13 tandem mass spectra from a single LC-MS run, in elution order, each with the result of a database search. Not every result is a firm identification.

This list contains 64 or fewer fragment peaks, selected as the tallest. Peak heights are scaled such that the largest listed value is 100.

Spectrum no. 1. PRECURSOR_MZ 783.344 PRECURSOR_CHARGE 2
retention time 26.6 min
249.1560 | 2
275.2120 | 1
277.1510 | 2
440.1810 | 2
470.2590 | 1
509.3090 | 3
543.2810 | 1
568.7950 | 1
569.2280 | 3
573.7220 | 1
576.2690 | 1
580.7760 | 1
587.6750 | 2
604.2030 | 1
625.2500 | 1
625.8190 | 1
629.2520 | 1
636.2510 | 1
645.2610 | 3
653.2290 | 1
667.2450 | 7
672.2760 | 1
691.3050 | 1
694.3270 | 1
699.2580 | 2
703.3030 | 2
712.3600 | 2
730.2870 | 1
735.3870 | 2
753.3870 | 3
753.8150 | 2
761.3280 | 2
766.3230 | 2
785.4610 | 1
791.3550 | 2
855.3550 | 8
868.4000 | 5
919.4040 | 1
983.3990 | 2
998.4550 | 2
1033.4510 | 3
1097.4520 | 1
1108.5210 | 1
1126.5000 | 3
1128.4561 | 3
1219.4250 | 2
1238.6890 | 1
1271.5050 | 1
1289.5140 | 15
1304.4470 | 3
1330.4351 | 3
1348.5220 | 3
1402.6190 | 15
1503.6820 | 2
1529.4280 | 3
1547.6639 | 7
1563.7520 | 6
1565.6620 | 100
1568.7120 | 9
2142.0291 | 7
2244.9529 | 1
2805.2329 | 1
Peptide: YLM[Dioxidation]EEDEDAYKK
Posterior probability: 90%
Bonds covered: 8 of 11; Order taken from the database: E7-D8, A9-Y10
Fragment assignments:
m/z 249.1560: a2
m/z 275.2120: y2
m/z 277.1510: b2
m/z 440.1810: b3
m/z 509.3090: y4
m/z 569.2280: b4
m/z 636.2510: y10-18^2
m/z 645.2610: y10^2
m/z 753.3870: y6
m/z 868.4000: y7
m/z 1126.5000: y9
m/z 1271.5050: y10-18
m/z 1289.5140: y10
m/z 1402.6190: y11
m/z 1565.6620: precursor

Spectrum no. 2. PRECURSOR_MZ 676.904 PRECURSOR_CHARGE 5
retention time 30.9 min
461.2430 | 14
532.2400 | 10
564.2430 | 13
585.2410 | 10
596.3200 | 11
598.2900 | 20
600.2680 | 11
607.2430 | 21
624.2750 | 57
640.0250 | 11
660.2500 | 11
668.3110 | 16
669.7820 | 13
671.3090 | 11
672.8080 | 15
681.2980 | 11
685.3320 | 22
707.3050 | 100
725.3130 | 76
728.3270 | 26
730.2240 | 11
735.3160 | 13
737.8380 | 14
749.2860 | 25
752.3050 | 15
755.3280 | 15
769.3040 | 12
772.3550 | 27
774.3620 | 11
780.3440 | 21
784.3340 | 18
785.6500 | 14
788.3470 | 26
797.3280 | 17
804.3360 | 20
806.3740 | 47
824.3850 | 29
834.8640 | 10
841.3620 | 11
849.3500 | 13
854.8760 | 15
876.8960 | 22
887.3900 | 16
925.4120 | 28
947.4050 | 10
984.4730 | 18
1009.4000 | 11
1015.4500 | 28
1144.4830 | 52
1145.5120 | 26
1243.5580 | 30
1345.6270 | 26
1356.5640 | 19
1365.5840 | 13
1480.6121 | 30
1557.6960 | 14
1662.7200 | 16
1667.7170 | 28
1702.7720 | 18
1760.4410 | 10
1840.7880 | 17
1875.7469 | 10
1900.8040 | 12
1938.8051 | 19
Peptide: unknown

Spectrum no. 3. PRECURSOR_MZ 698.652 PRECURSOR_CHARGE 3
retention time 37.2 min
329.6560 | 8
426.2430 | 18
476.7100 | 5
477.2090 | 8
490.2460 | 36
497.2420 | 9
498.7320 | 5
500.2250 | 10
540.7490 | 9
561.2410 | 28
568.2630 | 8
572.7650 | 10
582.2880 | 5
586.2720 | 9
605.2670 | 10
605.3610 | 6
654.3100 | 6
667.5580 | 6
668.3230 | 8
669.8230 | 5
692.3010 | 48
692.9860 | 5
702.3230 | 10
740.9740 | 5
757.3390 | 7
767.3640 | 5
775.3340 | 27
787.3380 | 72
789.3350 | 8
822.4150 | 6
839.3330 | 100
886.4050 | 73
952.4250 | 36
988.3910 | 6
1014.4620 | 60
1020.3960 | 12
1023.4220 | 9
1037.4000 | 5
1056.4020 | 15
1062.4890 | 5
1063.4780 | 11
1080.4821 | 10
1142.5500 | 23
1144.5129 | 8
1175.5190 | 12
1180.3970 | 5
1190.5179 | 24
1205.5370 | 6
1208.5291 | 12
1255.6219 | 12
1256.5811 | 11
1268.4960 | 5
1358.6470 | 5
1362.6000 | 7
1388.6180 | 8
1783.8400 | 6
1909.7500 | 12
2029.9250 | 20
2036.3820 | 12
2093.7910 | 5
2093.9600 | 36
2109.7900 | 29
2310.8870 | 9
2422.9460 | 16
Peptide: RAM[Oxidation]ADPEVQQIM[Dioxidation]SDPAMR
Posterior probability: 25%
Alternative assignments: RAM[Oxidation]ADPEVQQIMSDPAM[Dioxidation]R (prob. 15%)
Fragment assignments (first sequence):
m/z 329.6560: b6^2
m/z 476.7100: y8^2
m/z 498.7320: b9-18^2
m/z 540.7490: y9^2
m/z 561.2410: b5
m/z 582.2880: internal PEVQQ
m/z 654.3100: y11^2
m/z 692.9860: precursor-17^3
m/z 767.3640: y13^2
m/z 787.3380: b7
m/z 822.4150: b8-64
m/z 839.3330: y7
m/z 886.4050: b8
m/z 952.4250: y8
m/z 1014.4620: b9
m/z 1062.4890: y9-18
m/z 1080.4821: y9
m/z 1190.5179: y10-18
m/z 1208.5291: y10
m/z 1255.6219: b11

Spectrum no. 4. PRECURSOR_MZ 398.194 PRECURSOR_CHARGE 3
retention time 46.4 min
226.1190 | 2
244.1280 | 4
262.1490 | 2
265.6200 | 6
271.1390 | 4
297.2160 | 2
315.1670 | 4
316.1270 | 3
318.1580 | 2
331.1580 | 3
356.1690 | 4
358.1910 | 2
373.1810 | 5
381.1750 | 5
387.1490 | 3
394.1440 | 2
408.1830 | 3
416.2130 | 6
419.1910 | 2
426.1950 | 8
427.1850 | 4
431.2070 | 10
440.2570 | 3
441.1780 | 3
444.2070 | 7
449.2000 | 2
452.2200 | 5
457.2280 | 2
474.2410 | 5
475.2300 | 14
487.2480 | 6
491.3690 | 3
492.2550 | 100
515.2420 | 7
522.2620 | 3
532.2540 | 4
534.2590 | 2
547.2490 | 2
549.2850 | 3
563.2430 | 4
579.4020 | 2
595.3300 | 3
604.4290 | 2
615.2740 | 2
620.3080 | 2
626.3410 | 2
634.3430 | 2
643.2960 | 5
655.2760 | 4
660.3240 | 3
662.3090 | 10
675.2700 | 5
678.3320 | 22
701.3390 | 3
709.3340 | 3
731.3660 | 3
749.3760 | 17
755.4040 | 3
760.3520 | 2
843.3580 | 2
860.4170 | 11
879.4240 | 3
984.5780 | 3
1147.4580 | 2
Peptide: KDAEAWFT[Dehydrated]SR
Posterior probability: 85%
Alternative assignments: KDAEAWFTS[Dehydrated]R (prob. 5%)
Bonds covered: 6 of 9; Order taken from the database: K1-D2, F7-T8, S9-R10
Fragment assignments (first sequence):
m/z 226.1190: b2-18
m/z 244.1280: b2
m/z 262.1490: y2
m/z 315.1670: b3
m/z 331.1580: y5-17^2
m/z 387.1490: internal DAEA
m/z 416.2130: a4
m/z 426.1950: b4-18
m/z 427.1850: b4-17
m/z 444.2070: b4
m/z 474.2410: y4-18
m/z 475.2300: y8^2
m/z 487.2480: a5
m/z 492.2550: y4
m/z 515.2420: b5
m/z 660.3240: y5-18
m/z 678.3320: y5
m/z 701.3390: b6
m/z 731.3660: y6-18
m/z 749.3760: y6
m/z 860.4170: y7-18

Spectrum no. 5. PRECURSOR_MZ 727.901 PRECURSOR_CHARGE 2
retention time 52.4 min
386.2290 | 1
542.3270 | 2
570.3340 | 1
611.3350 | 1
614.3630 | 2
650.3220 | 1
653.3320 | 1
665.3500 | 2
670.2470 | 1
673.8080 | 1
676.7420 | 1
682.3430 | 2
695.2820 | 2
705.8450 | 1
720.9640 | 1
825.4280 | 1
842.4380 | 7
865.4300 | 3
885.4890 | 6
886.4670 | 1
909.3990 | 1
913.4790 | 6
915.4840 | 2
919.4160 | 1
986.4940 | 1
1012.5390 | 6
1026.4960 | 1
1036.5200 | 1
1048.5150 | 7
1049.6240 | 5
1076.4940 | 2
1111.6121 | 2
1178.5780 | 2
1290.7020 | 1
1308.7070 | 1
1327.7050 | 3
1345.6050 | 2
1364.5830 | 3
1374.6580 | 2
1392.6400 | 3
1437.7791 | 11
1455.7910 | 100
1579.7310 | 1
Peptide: KSQVVAGTNYFIK
Posterior probability: 99%
Bonds covered: 7 of 12; Termini: one end was not made by the enzyme; Order taken from the database: K1-Q3, G7-T8, Y10-I12
Fragment assignments:
m/z 386.2290: b8^2
m/z 542.3270: b5
m/z 570.3340: y4
m/z 611.3350: y11-18^2
m/z 825.4280: y7-17
m/z 842.4380: y7
m/z 885.4890: b9
m/z 913.4790: y8
m/z 1012.5390: y9
m/z 1111.6121: y10
m/z 1178.5780: b11-17
m/z 1290.7020: b12-18
m/z 1308.7070: b12

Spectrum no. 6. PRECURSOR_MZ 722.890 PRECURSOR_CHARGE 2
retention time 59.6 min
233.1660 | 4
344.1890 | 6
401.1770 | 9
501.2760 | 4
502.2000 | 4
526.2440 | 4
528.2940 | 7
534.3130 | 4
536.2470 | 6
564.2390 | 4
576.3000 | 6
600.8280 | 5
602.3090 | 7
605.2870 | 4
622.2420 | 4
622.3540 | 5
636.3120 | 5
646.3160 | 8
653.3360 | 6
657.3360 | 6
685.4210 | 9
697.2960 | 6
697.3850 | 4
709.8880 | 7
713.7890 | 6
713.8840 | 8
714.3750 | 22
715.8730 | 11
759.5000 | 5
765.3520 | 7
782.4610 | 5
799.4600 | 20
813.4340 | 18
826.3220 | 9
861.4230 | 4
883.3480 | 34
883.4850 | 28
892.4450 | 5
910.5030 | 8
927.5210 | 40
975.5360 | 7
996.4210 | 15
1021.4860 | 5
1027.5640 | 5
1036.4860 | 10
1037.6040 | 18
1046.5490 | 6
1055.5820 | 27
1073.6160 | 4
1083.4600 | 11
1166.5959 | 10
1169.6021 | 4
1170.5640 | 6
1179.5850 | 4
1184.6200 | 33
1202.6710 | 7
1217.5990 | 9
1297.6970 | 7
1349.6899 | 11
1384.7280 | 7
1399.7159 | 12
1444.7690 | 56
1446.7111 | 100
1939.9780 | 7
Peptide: unassigned

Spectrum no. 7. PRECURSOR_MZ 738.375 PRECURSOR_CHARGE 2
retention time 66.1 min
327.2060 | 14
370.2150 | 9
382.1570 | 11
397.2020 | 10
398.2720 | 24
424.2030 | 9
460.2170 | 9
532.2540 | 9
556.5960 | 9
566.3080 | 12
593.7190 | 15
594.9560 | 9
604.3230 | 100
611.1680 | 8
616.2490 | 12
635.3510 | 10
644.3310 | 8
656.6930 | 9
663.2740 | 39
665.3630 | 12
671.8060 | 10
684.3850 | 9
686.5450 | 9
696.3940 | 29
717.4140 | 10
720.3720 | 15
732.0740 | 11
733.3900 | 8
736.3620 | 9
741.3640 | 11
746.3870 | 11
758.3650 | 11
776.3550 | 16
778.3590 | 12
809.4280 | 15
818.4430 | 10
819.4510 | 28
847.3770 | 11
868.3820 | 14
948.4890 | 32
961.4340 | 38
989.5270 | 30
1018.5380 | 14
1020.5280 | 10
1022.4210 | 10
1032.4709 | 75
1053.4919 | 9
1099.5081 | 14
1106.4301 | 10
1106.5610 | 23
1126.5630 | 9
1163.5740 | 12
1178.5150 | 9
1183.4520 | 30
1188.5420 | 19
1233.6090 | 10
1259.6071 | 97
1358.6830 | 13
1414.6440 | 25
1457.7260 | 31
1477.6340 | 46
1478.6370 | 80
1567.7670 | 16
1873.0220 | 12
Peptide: unidentified

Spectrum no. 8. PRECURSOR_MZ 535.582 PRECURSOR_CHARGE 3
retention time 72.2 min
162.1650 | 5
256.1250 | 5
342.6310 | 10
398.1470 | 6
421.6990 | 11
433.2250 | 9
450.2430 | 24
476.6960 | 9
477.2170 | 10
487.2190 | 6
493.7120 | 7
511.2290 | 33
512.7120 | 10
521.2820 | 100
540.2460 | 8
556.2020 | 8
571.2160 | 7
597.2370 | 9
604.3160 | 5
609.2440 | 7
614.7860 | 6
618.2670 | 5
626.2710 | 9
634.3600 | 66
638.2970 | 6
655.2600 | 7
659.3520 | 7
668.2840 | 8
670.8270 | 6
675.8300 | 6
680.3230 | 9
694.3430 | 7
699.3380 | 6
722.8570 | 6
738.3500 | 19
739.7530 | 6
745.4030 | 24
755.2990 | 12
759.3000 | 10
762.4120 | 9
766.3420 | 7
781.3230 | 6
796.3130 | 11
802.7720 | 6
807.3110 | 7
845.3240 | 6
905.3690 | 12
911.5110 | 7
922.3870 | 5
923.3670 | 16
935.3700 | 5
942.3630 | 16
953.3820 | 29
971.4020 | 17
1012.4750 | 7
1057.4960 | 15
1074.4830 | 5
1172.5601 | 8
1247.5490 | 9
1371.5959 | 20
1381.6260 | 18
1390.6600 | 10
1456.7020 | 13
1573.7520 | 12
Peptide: ESISVSSEQLAQFR, carrying an aluminium ion in place of three protons (+23.958 Da) at an undetermined site
Posterior probability: 40%
Fragment assignments:
m/z 433.2250: y3-17
m/z 450.2430: y3
m/z 521.2820: y4
m/z 634.3600: y5
m/z 638.2970: y11^2
m/z 738.3500: y13^2
m/z 745.4030: y6-17
m/z 762.4120: y6
m/z 953.3820: b9-18
m/z 971.4020: b9

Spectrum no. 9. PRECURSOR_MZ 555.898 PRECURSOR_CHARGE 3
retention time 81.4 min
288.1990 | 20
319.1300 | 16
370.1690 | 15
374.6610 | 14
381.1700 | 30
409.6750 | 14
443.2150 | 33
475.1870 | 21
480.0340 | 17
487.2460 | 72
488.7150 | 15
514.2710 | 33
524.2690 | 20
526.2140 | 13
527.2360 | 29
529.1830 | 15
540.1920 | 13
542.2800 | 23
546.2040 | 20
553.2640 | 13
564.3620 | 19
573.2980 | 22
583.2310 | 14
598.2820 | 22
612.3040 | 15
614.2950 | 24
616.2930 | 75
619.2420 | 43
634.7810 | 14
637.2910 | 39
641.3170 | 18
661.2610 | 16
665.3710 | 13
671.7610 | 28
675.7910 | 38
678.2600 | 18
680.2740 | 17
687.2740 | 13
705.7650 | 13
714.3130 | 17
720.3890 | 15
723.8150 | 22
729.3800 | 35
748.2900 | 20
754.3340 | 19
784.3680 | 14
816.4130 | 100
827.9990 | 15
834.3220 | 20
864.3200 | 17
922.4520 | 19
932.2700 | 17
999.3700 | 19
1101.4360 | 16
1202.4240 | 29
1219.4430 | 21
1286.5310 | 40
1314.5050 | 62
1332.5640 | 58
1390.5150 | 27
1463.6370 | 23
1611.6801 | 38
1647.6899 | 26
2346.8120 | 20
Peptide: DSLLQDGEFSM[Oxidation]DLR, carrying an aluminium ion in place of three protons (+23.958 Da) at an undetermined site
Posterior probability: 40%
Fragment assignments:
m/z 288.1990: y2
m/z 546.2040: y9-18^2
m/z 573.2980: y5-64
m/z 619.2420: y10^2
m/z 637.2910: y5
m/z 675.7910: y11^2
m/z 678.2600: b6-18
m/z 723.8150: y12-17^2
m/z 784.3680: y6
m/z 864.3200: b8-18
m/z 1219.4430: y10-18
m/z 1314.5050: b12-64
m/z 1332.5640: y11-18
m/z 1463.6370: y12

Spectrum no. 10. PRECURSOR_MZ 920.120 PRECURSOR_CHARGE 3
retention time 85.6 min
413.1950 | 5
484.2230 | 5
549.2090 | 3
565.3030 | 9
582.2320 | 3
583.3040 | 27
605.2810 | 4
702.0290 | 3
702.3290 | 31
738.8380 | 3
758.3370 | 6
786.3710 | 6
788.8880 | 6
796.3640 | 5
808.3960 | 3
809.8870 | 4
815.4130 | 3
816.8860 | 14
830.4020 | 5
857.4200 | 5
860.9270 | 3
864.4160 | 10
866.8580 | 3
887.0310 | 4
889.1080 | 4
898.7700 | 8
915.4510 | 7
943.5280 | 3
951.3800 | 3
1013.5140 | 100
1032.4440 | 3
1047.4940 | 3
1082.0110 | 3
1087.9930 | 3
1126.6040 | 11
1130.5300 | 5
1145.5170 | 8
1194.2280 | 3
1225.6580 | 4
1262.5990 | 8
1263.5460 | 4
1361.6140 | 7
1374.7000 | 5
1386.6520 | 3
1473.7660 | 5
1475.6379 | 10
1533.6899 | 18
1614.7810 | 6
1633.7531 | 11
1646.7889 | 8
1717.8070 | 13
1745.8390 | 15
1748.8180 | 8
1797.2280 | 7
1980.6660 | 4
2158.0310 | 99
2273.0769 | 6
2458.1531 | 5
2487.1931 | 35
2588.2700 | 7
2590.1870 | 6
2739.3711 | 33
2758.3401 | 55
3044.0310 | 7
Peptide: VATPVDWKDGDSVM[Dioxidation]VLPTIPEEEAK
Posterior probability: 25%
Alternative assignments: VATPVDW[Dioxidation]KDGDSVMVLPTIPEEEAK (prob. 15%)
Fragment assignments (first sequence):
m/z 565.3030: b6-18
m/z 583.3040: b6
m/z 605.2810: y5
m/z 702.3290: y6
m/z 758.3370: b14-18^2
m/z 815.4130: y7
m/z 816.8860: b15^2
m/z 864.4160: b16-18^2
m/z 1013.5140: y9
m/z 1126.6040: y10
m/z 1225.6580: y11
m/z 1262.5990: b23-17^2
m/z 1533.6899: b14
m/z 1745.8390: b16
m/z 2158.0310: y19-18
m/z 2273.0769: y20-18
m/z 2487.1931: y22
m/z 2588.2700: y23
m/z 2758.3401: precursor

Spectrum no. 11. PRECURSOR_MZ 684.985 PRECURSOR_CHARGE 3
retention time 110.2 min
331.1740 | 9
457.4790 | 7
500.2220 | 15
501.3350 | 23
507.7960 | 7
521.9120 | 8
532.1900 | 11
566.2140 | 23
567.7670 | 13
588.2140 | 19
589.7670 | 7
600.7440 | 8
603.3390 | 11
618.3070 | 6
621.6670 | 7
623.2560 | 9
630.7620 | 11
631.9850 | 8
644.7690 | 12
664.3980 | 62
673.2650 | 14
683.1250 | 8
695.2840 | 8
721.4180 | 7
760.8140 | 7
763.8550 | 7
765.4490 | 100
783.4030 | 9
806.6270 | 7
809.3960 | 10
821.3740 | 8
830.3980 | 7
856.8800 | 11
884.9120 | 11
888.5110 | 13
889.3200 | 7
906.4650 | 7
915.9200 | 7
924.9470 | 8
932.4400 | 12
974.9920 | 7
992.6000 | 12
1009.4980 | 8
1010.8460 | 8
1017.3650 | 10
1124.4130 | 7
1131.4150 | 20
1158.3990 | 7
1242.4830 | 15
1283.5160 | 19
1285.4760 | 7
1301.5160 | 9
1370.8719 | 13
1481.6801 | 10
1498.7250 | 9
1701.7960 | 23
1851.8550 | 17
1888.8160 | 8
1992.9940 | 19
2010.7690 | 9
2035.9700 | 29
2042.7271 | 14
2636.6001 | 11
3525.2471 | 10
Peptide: GFFDPNTEENLTYLQLK with an aluminium ion in place of three protons (+23.958 Da) (unlocalised)
Posterior probability: 40%
Fragment assignments:
m/z 501.3350: y4
m/z 588.2140: b5
m/z 664.3980: y5
m/z 765.4490: y6
m/z 915.9200: y15-18^2
m/z 924.9470: y15^2
m/z 1158.3990: b10-17
m/z 1701.7960: y14
m/z 1888.8160: b16-18

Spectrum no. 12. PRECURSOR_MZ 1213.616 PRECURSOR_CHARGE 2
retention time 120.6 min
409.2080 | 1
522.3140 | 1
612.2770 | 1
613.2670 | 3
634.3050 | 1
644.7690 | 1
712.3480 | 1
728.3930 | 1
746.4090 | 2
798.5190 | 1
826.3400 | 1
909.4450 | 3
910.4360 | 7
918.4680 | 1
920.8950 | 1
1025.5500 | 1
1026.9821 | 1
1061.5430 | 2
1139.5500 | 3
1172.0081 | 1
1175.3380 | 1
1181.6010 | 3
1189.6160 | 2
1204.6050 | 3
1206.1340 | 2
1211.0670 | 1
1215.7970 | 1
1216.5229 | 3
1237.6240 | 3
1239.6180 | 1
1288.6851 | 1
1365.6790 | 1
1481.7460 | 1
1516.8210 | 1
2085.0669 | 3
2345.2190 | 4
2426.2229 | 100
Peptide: LLDFGSLSN[Deamidated]LQVTQPTVGM[Oxidation]NFK
Posterior probability: 80%
Fragment assignments:
m/z 612.2770: y5
m/z 728.3930: b7-18
m/z 746.4090: b7
m/z 909.4450: y8
m/z 1061.5430: b10
m/z 1189.6160: b11
m/z 1204.6050: precursor-18^2
m/z 1237.6240: y11
m/z 1288.6851: b12
m/z 1365.6790: y12
m/z 2085.0669: y19
m/z 2426.2229: precursor

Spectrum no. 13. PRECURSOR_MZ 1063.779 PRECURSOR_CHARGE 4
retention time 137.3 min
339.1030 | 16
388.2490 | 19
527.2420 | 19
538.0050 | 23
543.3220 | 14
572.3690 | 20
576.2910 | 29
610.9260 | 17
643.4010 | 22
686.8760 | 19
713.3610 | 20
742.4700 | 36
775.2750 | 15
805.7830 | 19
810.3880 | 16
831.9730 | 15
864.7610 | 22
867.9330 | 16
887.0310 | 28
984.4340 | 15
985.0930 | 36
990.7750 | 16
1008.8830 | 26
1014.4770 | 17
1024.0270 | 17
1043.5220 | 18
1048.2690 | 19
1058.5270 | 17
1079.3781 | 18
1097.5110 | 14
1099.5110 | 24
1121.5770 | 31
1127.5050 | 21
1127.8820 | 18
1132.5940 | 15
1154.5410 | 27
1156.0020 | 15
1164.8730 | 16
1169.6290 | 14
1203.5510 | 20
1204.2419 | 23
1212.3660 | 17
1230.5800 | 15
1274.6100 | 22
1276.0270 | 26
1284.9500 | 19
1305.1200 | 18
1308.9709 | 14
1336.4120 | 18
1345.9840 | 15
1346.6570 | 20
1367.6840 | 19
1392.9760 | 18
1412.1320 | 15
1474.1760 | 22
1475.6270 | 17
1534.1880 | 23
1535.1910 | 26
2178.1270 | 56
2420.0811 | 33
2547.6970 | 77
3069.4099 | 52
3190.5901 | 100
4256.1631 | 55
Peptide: AIQAYGM[Dioxidation]KPHDIFEANDLFENGNMTQVQTTLVALAGLAK
Posterior probability: 25%
Alternative assignments: AIQAYGMKPHDIFEANDLFENGNM[Dioxidation]TQVQTTLVALAGLAK (prob. 5%)
Fragment assignments (first sequence):
m/z 388.2490: y4
m/z 572.3690: y6
m/z 643.4010: y7
m/z 742.4700: y8
m/z 1097.5110: b19^2
m/z 1099.5110: b29^3
m/z 1412.1320: b25-17^2
m/z 1475.6270: b26-18^2
m/z 1534.1880: b27^2
m/z 2420.0811: b21-17

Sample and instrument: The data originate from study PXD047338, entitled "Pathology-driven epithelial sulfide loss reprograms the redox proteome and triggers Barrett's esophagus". This one is from Homo sapiens. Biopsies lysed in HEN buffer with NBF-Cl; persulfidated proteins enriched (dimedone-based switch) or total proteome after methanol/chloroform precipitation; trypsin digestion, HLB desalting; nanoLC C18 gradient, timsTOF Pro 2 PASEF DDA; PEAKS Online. The sample: material: esophageal biopsy. Digested with trypsin. For these measurements the instrument was timsTOF Pro 2.